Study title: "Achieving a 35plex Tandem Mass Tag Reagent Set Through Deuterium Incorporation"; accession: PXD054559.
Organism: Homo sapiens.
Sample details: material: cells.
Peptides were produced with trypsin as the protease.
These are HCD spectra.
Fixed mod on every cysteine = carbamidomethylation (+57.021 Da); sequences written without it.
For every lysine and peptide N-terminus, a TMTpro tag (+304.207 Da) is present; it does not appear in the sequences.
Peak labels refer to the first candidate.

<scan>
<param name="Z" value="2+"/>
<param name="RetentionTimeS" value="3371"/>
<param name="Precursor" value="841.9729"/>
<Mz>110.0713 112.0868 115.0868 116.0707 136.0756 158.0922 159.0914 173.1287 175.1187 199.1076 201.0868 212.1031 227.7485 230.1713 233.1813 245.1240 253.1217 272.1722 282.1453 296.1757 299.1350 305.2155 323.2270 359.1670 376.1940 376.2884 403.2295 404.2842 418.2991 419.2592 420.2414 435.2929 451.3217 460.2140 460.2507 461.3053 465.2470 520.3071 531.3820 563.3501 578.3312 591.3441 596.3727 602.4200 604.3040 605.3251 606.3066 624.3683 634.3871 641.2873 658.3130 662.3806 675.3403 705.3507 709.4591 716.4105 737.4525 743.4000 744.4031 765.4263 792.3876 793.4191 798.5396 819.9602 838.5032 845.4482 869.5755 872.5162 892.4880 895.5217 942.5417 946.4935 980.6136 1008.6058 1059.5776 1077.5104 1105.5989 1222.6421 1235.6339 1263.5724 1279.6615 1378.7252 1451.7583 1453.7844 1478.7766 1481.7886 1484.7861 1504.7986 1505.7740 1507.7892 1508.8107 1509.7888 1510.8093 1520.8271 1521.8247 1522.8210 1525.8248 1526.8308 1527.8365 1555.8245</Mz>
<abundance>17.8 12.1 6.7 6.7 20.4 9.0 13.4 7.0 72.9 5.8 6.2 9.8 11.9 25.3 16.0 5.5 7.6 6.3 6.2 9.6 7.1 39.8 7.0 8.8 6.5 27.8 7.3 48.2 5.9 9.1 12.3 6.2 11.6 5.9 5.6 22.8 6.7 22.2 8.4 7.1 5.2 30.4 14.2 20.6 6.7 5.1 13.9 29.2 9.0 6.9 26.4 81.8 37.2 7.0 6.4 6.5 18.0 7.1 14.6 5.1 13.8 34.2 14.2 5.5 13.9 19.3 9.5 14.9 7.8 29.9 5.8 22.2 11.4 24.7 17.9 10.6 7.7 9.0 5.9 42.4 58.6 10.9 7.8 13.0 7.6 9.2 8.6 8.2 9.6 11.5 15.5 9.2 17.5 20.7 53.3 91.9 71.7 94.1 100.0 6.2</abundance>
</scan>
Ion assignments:
ion	m/z
y1	175.12
y3	376.19
y6	675.34
y8	845.45
y9	946.49
y10	1059.58
y11	1222.64
y12	1279.66
b1	404.28
b2	461.31
b3	624.37
b4	737.45
b5	838.50
b6	895.52
b7	1008.61
y1-NH3	158.09
y2-NH3	245.12
y3-NH3	359.17
y4-NH3	460.21
y6-NH3	658.31
a1	376.29
a3	596.37
a4	709.46
a7	980.61
immonium R-NH3	112.09
immonium Y	136.08
cleaved tag	305.22
Match: VGYLTGLPTTNSR (99%)
Modified residues: only the fixed ones
Chemical formula: C68[13C]7H124N18[15N]2O23
Calculated monoisotopic mass: 1681.9324 Da
Mass error: -0.7 ppm
Share of listed intensity explained: 33%
Backbone bonds with an ion: 9 of 12
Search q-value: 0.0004
Residues the ladder does not order: P8-T10, N11-S12